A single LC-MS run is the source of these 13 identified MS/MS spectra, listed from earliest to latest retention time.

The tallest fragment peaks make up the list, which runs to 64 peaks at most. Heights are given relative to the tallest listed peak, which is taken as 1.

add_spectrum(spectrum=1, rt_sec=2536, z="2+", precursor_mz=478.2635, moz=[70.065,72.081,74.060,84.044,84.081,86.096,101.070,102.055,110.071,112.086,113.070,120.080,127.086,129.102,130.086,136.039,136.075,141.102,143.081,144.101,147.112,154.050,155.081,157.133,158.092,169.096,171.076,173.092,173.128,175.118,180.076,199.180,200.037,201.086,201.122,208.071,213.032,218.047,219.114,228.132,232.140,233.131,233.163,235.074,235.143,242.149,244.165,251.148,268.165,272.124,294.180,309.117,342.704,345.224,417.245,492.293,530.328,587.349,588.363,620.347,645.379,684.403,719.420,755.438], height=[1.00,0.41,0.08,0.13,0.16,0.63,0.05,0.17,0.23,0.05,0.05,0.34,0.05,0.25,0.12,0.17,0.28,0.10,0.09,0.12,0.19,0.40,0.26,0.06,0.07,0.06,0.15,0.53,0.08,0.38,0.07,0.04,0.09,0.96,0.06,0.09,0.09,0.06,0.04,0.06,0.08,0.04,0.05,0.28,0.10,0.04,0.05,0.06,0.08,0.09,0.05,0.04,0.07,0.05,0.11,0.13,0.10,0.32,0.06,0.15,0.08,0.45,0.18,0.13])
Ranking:
- AEAPGLLER: 99%
Peaks accounted for:
m/z 175.118: y(1)
m/z 417.245: y(3)
m/z 530.328: y(4)
m/z 587.349: y(5)
m/z 294.180: y(5)++
m/z 684.403: y(6)
m/z 342.704: y(6)++
m/z 755.438: y(7)
m/z 201.086: b(2)
m/z 272.124: b(3)
m/z 158.092: y(1)-NH3
m/z 173.092: a(2)
m/z 127.086: internal PG-CO
m/z 141.102: internal AP-CO
m/z 155.081: internal PG
m/z 169.096: internal AP
m/z 268.165: internal PGL
m/z 70.065: immonium P
m/z 84.044: immonium E-H2O
m/z 86.096: immonium L/I
m/z 102.055: immonium E
m/z 112.086: immonium R-NH3
Another precursor seems to contribute: SM[Oxidation]VQFIGR (2+), giving y(2) 232.140, b(2) 235.074, y(3) 345.224, y(4) 492.293, y(5) 620.347, y(6) 719.420

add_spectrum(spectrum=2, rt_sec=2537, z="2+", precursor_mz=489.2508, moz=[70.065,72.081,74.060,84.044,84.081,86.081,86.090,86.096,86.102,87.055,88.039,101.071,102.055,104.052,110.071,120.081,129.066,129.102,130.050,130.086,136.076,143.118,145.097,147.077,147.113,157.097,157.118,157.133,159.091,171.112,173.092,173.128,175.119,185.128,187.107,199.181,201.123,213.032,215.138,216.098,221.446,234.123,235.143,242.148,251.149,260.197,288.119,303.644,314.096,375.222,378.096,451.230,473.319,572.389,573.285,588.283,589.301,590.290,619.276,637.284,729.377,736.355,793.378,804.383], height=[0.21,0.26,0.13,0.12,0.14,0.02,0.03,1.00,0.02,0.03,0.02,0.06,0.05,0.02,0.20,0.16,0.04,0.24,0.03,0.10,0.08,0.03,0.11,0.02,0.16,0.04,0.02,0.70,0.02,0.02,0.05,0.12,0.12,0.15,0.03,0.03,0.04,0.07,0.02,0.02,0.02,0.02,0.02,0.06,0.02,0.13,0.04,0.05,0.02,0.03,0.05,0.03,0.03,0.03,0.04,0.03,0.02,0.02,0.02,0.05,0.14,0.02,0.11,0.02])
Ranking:
- ALGVM[Oxidation]DDLK: 99%
Peaks accounted for:
m/z 147.113: y(1)
m/z 260.197: y(2)
m/z 375.222: y(3)
m/z 637.284: y(5)
m/z 736.355: y(6)
m/z 793.378: y(7)
m/z 185.128: b(2)
m/z 242.148: b(3)
m/z 129.102: y(1)-H2O
m/z 130.086: y(1)-NH3
m/z 573.285: y(5)-CH4SO
m/z 619.276: y(5)-H2O
m/z 729.377: y(7)-CH4SO
m/z 157.133: a(2)
m/z 143.118: internal LG-CO
m/z 157.097: internal GV
m/z 171.112: internal LG
m/z 378.096: internal M[Oxidation]DD
m/z 72.081: immonium V
m/z 84.081: immonium K-NH3
m/z 86.096: immonium L/I
m/z 88.039: immonium D
m/z 104.052: immonium M

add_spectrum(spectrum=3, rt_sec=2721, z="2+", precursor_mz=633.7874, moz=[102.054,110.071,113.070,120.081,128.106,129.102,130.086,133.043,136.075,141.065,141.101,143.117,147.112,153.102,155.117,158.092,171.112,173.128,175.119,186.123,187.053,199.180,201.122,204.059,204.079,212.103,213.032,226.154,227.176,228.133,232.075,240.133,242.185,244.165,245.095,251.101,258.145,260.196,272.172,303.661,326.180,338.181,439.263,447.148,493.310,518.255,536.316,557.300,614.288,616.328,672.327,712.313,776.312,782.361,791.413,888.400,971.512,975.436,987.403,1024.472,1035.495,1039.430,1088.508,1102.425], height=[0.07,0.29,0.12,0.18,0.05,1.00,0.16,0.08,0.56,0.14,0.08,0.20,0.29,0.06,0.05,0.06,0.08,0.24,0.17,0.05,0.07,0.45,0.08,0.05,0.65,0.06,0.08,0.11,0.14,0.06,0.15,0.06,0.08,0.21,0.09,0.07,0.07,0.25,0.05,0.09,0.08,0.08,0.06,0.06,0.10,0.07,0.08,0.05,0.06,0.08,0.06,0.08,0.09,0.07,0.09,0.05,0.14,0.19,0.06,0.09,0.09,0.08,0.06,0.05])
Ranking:
- C[Carbamidomethyl]APM[Oxidation]SDLTDLK: 90%
Peaks accounted for:
m/z 147.112: y(1)
m/z 260.196: y(2)
m/z 791.413: y(7)
m/z 1035.495: y(9)
m/z 518.255: y(9)++
m/z 232.075: b(2)
m/z 129.102: y(1)-H2O
m/z 130.086: y(1)-NH3
m/z 242.185: y(2)-H2O
m/z 133.043: a(1)
m/z 204.079: a(2)

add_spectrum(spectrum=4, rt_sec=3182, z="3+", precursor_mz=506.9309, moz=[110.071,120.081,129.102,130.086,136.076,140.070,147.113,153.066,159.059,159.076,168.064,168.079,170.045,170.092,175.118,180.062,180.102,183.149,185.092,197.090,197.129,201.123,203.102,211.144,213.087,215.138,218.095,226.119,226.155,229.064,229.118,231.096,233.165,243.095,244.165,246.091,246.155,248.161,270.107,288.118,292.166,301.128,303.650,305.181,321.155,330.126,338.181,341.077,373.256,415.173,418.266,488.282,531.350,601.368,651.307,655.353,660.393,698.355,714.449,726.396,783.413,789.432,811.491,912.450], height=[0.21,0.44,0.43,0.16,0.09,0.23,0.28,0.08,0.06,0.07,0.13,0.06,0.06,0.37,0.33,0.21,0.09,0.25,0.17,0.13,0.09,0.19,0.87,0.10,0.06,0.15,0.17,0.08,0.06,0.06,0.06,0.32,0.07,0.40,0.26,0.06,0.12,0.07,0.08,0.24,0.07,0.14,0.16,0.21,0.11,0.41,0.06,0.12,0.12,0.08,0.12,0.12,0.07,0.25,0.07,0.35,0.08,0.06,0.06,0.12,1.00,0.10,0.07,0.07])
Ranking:
- NMEINKEELLGTK: 90%
Peaks accounted for:
m/z 147.113: y(1)
m/z 248.161: y(2)
m/z 305.181: y(3)
m/z 418.266: y(4)
m/z 531.350: y(5)
m/z 660.393: y(6)
m/z 789.432: y(7)
m/z 246.091: b(2)
m/z 129.102: y(1)-H2O
m/z 130.086: y(1)-NH3
m/z 201.123: y(4)-NH3++
m/z 229.064: b(2)-NH3
m/z 218.095: a(2)
Another precursor seems to contribute: TEGAFGLYR (2+), giving y(1) 175.118, b(2) 231.096, b(3) 288.118, y(2) 338.181, y(5) 655.353, y(6) 726.396, y(7) 783.413

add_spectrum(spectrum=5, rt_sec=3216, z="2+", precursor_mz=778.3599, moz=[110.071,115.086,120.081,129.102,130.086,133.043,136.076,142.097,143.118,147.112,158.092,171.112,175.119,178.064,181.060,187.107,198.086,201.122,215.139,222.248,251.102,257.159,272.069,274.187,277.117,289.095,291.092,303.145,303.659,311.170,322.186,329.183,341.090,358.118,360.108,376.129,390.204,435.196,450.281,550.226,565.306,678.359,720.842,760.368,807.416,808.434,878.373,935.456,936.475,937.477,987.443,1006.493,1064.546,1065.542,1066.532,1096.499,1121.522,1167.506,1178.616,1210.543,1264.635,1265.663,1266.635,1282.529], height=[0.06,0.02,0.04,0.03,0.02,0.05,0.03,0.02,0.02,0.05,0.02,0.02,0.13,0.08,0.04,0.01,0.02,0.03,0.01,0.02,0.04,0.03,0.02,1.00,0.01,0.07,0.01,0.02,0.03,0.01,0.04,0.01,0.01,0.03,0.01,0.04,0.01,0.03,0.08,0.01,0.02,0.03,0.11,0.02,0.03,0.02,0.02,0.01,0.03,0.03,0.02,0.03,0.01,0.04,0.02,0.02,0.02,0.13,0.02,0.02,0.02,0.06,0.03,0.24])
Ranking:
- DYRDAQEFAADVR: 99%
Peaks accounted for:
m/z 175.119: y(1)
m/z 274.187: y(2)
m/z 678.359: y(6)
m/z 935.456: y(8)
m/z 1006.493: y(9)
m/z 1121.522: y(10)
m/z 720.842: y(12)++
m/z 435.196: b(3)
m/z 550.226: b(4)
m/z 878.373: b(7)
m/z 1167.506: b(10)
m/z 1282.529: b(11)
m/z 158.092: y(1)-NH3
m/z 257.159: y(2)-NH3
m/z 251.102: a(2)
m/z 277.117: internal EF
m/z 120.081: immonium F
m/z 136.076: immonium Y
Another precursor seems to contribute: C[Carbamidomethyl]QSLQEELDFRK (2+), giving y(1) 147.112, b(2) 289.095, b(3) 376.129, y(3) 450.281, y(4) 565.306, y(7) 936.475

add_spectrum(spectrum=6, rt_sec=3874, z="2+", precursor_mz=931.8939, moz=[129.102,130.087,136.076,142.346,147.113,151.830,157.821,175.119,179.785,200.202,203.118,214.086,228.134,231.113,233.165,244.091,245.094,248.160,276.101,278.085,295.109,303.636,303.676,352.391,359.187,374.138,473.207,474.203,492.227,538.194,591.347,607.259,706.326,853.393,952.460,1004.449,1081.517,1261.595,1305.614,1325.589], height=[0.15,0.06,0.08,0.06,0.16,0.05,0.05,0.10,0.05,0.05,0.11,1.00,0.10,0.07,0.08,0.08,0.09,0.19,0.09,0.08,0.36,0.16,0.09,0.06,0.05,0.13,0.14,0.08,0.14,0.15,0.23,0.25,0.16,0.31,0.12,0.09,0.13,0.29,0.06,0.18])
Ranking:
- FM[Oxidation]QDPM[Oxidation]EVFVDDETK: 99%
Peaks accounted for:
m/z 147.113: y(1)
m/z 248.160: y(2)
m/z 492.227: y(4)
m/z 607.259: y(5)
m/z 706.326: y(6)
m/z 853.393: y(7)
m/z 952.460: y(8)
m/z 1081.517: y(9)
m/z 1325.589: y(11)
m/z 295.109: b(2)
m/z 538.194: b(4)
m/z 129.102: y(1)-H2O
m/z 130.087: y(1)-NH3
m/z 359.187: y(3)-H2O
m/z 1261.595: y(11)-CH4SO
m/z 231.113: b(2)-CH4SO
m/z 374.138: internal PM[Oxidation]E
m/z 473.207: internal PM[Oxidation]EV

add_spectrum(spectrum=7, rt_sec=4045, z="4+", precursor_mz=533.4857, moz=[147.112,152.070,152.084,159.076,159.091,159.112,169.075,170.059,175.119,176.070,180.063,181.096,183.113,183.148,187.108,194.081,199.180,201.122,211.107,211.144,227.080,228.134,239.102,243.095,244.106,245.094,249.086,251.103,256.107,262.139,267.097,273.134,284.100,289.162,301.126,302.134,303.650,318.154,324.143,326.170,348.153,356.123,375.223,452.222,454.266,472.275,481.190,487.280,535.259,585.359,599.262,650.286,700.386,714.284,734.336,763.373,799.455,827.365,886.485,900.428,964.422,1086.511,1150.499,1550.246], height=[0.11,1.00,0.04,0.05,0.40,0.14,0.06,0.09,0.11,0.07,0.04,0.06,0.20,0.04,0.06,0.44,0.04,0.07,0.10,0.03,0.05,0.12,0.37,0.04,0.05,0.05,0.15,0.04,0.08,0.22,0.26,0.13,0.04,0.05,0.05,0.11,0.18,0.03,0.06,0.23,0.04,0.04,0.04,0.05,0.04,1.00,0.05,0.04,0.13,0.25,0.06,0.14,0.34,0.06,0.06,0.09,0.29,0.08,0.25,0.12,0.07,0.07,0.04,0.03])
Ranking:
- LNWGEPM[Oxidation]HWHLDM[Oxidation]YNR: 90%
Peaks accounted for:
m/z 175.119: y(1)
m/z 289.162: y(2)
m/z 452.222: y(3)
m/z 599.262: y(4)
m/z 714.284: y(5)
m/z 827.365: y(6)
m/z 964.422: y(7)
m/z 1150.499: y(8)
m/z 228.134: b(2)
m/z 535.259: y(4)-CH4SO
m/z 650.286: y(5)-CH4SO
m/z 763.373: y(6)-CH4SO
m/z 900.428: y(7)-CH4SO
m/z 1086.511: y(8)-CH4SO
m/z 211.107: b(2)-NH3
m/z 159.091: immonium W

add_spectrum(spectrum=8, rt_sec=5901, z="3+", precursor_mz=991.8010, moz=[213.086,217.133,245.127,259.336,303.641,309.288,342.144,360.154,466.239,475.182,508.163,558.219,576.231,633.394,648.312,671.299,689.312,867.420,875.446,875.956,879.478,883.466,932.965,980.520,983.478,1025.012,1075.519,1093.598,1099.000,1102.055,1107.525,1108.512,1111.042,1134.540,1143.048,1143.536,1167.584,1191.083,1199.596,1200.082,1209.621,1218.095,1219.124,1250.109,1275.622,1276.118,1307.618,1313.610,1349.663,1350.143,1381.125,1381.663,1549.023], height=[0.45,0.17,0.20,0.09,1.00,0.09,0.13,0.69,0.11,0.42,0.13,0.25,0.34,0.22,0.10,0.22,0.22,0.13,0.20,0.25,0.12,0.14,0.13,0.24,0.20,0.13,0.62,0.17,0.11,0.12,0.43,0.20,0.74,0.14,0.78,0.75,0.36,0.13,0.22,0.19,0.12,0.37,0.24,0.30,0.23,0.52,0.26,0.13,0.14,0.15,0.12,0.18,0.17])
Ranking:
- DPFDTLATM[Oxidation]TDQQREDITSSAQFALR: 90%
Peaks accounted for:
m/z 879.478: y(8)
m/z 980.520: y(9)
m/z 1093.598: y(10)
m/z 875.446: y(15)++
m/z 932.965: y(16)++
m/z 983.478: y(17)++
m/z 1107.525: y(19)++
m/z 1143.048: y(20)++
m/z 1199.596: y(21)++
m/z 1250.109: y(22)++
m/z 1307.618: y(23)++
m/z 213.086: b(2)
m/z 360.154: b(3)
m/z 475.182: b(4)
m/z 576.231: b(5)
m/z 689.312: b(6)
m/z 1075.519: y(19)-CH4SO++
m/z 1099.000: y(19)-NH3++
m/z 1111.042: y(20)-CH4SO++
m/z 1134.540: y(20)-NH3++
m/z 1167.584: y(21)-CH4SO++
m/z 1191.083: y(21)-NH3++
m/z 1275.622: y(23)-CH4SO++
m/z 342.144: b(3)-H2O
m/z 558.219: b(5)-H2O
m/z 671.299: b(6)-H2O
m/z 217.133: internal PF-CO
m/z 245.127: internal PF
m/z 1276.118: y(23)-CH4SO++ iso1

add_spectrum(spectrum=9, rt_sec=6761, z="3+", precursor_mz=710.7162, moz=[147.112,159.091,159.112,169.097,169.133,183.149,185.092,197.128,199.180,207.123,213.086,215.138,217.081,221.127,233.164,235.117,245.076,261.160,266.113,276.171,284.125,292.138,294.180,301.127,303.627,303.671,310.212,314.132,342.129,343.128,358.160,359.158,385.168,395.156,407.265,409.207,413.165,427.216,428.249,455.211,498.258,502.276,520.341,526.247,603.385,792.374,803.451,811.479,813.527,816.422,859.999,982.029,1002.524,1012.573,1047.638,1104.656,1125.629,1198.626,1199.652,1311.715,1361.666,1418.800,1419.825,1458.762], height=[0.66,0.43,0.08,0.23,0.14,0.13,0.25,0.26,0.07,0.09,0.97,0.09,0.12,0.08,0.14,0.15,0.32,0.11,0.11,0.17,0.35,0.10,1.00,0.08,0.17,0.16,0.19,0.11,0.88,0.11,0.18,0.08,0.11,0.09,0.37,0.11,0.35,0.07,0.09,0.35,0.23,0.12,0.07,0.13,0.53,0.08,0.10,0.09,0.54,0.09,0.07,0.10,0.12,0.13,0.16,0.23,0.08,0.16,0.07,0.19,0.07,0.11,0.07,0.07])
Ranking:
- APDELWNSLGPHPIPVIFK: 99%
Peaks accounted for:
m/z 147.112: y(1)
m/z 294.180: y(2)
m/z 407.265: y(3)
m/z 603.385: y(5)
m/z 813.527: y(7)
m/z 1047.638: y(9)
m/z 1104.656: y(10)
m/z 1418.800: y(13)
m/z 169.097: b(2)
m/z 284.125: b(3)
m/z 413.165: b(4)
m/z 526.247: b(5)
m/z 276.171: y(2)-H2O
m/z 266.113: b(3)-H2O
m/z 395.156: b(4)-H2O
m/z 498.258: a(5)
m/z 169.133: internal PV-CO
m/z 185.092: internal PD-CO
m/z 197.128: internal PV
m/z 207.123: internal PH-CO
m/z 213.086: internal PD
m/z 217.081: internal DE-CO
m/z 233.164: internal IF-CO
m/z 235.117: internal PH
m/z 245.076: internal DE
m/z 261.160: internal IF
m/z 292.138: internal GPH
m/z 301.127: internal WN
m/z 310.212: internal IPV
m/z 342.129: internal PDE
m/z 358.160: internal DEL
m/z 455.211: internal PDEL
m/z 159.091: immonium W

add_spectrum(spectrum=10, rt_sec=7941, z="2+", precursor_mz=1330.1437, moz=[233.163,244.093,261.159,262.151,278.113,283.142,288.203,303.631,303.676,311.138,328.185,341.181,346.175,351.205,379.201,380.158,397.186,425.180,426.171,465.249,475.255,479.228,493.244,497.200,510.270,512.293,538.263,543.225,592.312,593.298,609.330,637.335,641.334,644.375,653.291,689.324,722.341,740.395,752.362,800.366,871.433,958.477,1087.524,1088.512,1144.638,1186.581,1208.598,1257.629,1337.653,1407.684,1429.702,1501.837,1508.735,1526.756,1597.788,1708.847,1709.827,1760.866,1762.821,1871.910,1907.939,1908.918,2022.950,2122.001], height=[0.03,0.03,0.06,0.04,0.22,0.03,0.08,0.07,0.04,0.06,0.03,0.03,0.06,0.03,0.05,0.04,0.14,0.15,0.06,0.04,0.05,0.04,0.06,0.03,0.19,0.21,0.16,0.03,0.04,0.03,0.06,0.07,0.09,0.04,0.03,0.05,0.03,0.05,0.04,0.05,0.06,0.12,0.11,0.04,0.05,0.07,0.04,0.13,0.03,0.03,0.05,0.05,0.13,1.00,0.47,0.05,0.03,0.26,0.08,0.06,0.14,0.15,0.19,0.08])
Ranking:
- GGYFLVDFYAPTAAVESMVEHLSR: 99%
Peaks accounted for:
m/z 262.151: y(2)
m/z 512.293: y(4)
m/z 641.334: y(5)
m/z 740.395: y(6)
m/z 871.433: y(7)
m/z 958.477: y(8)
m/z 1087.524: y(9)
m/z 1186.581: y(10)
m/z 1257.629: y(11)
m/z 1429.702: y(13)
m/z 1526.756: y(14)
m/z 1597.788: y(15)
m/z 1760.866: y(16)
m/z 1907.939: y(17)
m/z 2022.950: y(18)
m/z 2122.001: y(19)
m/z 278.113: b(3)
m/z 425.180: b(4)
m/z 538.263: b(5)
m/z 637.335: b(6)
m/z 752.362: b(7)
m/z 1508.735: y(14)-H2O
m/z 397.186: a(4)
m/z 510.270: a(5)
m/z 233.163: internal FL-CO
m/z 261.159: internal FL
m/z 283.142: internal YF-CO
m/z 311.138: internal YF
m/z 328.185: internal LVD
m/z 341.181: internal APTA
m/z 475.255: internal FLVD
m/z 479.228: internal FYAP
m/z 497.200: internal DFYA

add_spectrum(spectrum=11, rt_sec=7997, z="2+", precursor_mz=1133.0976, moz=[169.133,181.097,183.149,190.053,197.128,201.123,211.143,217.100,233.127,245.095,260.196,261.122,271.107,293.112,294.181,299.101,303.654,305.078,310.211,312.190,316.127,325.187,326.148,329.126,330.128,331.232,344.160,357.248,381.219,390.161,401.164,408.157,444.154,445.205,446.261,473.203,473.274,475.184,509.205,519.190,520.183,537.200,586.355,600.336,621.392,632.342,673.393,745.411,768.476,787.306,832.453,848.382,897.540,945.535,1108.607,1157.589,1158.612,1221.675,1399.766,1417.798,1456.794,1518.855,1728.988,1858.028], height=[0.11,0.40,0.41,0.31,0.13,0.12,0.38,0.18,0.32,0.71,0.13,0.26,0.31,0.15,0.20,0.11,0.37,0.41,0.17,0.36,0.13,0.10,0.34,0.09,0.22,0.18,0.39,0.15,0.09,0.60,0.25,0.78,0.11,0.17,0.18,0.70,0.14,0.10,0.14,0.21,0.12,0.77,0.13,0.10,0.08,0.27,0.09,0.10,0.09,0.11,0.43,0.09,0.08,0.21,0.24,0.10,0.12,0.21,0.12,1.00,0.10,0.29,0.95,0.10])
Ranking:
- M[Oxidation]PYEPLTPVLYLSLWDALK: 99%
Peaks accounted for:
m/z 260.196: y(2)
m/z 331.232: y(3)
m/z 446.261: y(4)
m/z 632.342: y(5)
m/z 832.453: y(7)
m/z 945.535: y(8)
m/z 1108.607: y(9)
m/z 1221.675: y(10)
m/z 1417.798: y(12)
m/z 1518.855: y(13)
m/z 1728.988: y(15)
m/z 1858.028: y(16)
m/z 245.095: b(2)
m/z 408.157: b(3)
m/z 537.200: b(4)
m/z 848.382: b(7)
m/z 1157.589: b(10)
m/z 181.097: b(2)-CH4SO
m/z 344.160: b(3)-CH4SO
m/z 473.203: b(4)-CH4SO
m/z 519.190: b(4)-H2O
m/z 217.100: a(2)
m/z 509.205: a(4)
m/z 169.133: internal PV-CO
m/z 183.149: internal PL-CO
m/z 197.128: internal PV
m/z 201.123: internal LS
m/z 211.143: internal PL
m/z 233.127: internal PY-CO
m/z 261.122: internal PY
m/z 293.112: internal YE
m/z 294.181: internal PLT-H2O
m/z 310.211: internal PVL
m/z 312.190: internal PLT
m/z 473.274: internal PVLY
m/z 586.355: internal PVLYL
m/z 621.392: internal PLTPVL
m/z 673.393: internal PVLYLS

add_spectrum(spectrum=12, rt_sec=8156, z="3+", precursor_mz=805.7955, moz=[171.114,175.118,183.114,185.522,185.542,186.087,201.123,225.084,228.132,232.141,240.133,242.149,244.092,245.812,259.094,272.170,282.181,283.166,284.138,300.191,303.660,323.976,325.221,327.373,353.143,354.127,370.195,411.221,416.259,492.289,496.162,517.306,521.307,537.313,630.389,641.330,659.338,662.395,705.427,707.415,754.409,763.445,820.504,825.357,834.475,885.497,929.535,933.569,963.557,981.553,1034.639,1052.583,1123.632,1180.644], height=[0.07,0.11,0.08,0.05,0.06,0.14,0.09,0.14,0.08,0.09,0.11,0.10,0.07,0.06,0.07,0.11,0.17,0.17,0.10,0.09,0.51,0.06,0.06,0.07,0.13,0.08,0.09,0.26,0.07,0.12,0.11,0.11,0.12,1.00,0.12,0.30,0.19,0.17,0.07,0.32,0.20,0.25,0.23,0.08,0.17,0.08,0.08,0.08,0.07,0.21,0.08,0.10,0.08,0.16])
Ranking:
- LSVPAALALGSAALGAAFATGLFLGR: 90%
Peaks accounted for:
m/z 175.118: y(1)
m/z 232.141: y(2)
m/z 492.289: y(4)
m/z 662.395: y(6)
m/z 763.445: y(7)
m/z 834.475: y(8)
m/z 981.553: y(9)
m/z 1052.583: y(10)
m/z 1123.632: y(11)
m/z 1180.644: y(12)
m/z 201.123: b(2)
m/z 300.191: b(3)
m/z 183.114: b(2)-H2O
m/z 282.181: b(3)-H2O
m/z 521.307: b(6)-H2O
m/z 705.427: b(8)-H2O
m/z 240.133: internal PAA
m/z 242.149: internal ALG

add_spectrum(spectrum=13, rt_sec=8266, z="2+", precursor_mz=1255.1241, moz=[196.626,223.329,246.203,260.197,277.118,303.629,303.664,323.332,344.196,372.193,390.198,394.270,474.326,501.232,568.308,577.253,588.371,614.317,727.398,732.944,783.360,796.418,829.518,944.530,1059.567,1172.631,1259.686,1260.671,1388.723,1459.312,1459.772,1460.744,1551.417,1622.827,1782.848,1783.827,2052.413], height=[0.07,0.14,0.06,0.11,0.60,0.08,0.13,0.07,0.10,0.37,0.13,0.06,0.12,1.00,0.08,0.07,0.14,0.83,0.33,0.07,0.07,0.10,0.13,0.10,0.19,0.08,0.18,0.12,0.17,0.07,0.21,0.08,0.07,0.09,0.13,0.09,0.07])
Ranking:
- [Gln->pyro-Glu]-QLFELLC[Carbamidomethyl]YAESIDDQLNTLLK: 99%
Peaks accounted for:
m/z 260.197: y(2)
m/z 474.326: y(4)
m/z 588.371: y(5)
m/z 829.518: y(7)
m/z 944.530: y(8)
m/z 1059.567: y(9)
m/z 1172.631: y(10)
m/z 1259.686: y(11)
m/z 1388.723: y(12)
m/z 1459.772: y(13)
m/z 1622.827: y(14)
m/z 1782.848: y(15)
m/z 372.193: b(3)
m/z 501.232: b(4)
m/z 614.317: b(5)
m/z 727.398: b(6)
m/z 344.196: a(3)
m/z 277.118: internal FE

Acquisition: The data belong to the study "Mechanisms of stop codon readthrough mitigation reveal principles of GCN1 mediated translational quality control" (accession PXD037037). The study's record names Caenorhabditis elegans and Homo sapiens. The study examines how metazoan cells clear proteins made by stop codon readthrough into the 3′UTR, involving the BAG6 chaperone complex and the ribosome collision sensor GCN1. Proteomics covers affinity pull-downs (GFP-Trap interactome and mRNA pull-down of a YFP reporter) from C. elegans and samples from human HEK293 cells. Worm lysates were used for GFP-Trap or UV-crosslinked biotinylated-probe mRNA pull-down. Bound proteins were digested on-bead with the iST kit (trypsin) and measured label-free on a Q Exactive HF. Digested with trypsin. Acquisition: HCD on Q Exactive HF.